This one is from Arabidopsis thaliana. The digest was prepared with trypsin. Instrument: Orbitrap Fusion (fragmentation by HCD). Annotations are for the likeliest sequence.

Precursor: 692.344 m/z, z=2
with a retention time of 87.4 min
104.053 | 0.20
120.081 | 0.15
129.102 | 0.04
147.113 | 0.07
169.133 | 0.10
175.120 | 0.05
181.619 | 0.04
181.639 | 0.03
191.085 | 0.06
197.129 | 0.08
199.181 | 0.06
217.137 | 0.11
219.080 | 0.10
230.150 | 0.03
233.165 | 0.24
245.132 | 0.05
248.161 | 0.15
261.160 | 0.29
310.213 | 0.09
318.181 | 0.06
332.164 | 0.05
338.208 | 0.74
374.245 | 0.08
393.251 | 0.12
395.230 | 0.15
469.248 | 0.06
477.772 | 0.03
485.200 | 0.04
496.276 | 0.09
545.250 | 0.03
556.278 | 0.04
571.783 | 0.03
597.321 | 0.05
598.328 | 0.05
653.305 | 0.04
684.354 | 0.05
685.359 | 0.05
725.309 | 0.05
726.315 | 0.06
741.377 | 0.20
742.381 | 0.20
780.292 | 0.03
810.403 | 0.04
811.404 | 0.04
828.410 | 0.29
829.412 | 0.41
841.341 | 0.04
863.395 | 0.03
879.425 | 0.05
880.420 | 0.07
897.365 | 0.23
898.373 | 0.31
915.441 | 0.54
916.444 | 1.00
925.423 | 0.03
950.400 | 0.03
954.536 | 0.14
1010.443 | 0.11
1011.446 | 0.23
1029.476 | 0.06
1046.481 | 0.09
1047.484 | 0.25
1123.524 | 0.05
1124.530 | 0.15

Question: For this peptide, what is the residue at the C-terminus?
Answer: Lysine (K)

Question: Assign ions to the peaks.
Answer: 147.113 y1 +K, 248.161 y2 +T, 395.230 y3 +F, 496.276 y4 +T, 597.321 y5 +T, 684.354 y6 +S, 741.377 y7 +G, 828.410 y8 +S, 915.441 y9 +S, 1046.481 y10 +M, 338.208 b3 +[Gln->pyro-Glu]-QIL, 469.248 b4 +M, 556.278 b5 +S, 129.102 y1-H2O, 230.150 y2-H2O, 810.403 y8-H2O, 197.129 a2, 310.213 a3, 332.164 internal LMS, 104.053 imm(M), 120.081 imm(F)

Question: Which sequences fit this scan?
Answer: [Gln->pyro-Glu]-QILMSSGSTTFTK
Confidence in the match: firm

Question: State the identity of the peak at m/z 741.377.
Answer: That's y7 at m/z 741.377, in other words the last 7 residues (GSTTFTK), charge 1+.

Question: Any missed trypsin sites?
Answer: No missed cleavages.